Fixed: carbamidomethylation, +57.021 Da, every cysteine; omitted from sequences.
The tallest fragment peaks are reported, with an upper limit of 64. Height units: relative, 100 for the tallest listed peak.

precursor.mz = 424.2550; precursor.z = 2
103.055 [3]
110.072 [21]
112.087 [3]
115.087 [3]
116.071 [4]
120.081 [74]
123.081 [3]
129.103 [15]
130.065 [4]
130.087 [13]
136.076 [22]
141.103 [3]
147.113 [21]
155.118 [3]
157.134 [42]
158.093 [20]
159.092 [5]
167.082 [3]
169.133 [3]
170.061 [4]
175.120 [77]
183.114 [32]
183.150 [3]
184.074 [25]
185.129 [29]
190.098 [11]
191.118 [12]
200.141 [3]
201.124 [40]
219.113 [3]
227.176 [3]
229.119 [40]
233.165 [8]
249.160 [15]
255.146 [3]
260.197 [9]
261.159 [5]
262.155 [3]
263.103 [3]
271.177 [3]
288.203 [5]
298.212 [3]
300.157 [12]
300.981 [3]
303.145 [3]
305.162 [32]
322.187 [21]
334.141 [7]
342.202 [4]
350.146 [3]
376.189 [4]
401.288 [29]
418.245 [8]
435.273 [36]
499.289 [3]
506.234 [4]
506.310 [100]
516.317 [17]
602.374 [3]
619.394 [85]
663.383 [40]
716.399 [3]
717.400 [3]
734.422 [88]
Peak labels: y1 +R (175.120); y2 +F (322.187); y3 +I (435.273); y4 +A (506.310); y5 +I (619.394); y6 +D (734.422); b2 +LD (229.119); b3 +I (342.202); y1-17 (158.093); y2-17 (305.162); y3-17 (418.245); y5-17 (602.374); y6-17 (717.400); a2 (201.124); IA-28 internal (157.134); IA internal (185.129); IF-28 internal (233.165); IF internal (261.159); IAI internal (298.212); DIA internal (300.157); imm. R-17 (112.087); imm. F (120.081)
Hits:
- LDIAIFR - 0.99
Chemical formula: C40H66N10O10 | Monoisotopic mass: 846.4963 Da | Intensity explained: 66% | Backbone bonds with an ion: 6 of 6 | Species: Neurospora crassa | Order taken from the database: none

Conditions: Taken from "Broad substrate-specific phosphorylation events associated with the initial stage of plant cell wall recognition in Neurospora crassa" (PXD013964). The material is from Neurospora crassa. Proteolysis was carried out with trypsin. Measured on Q Exactive.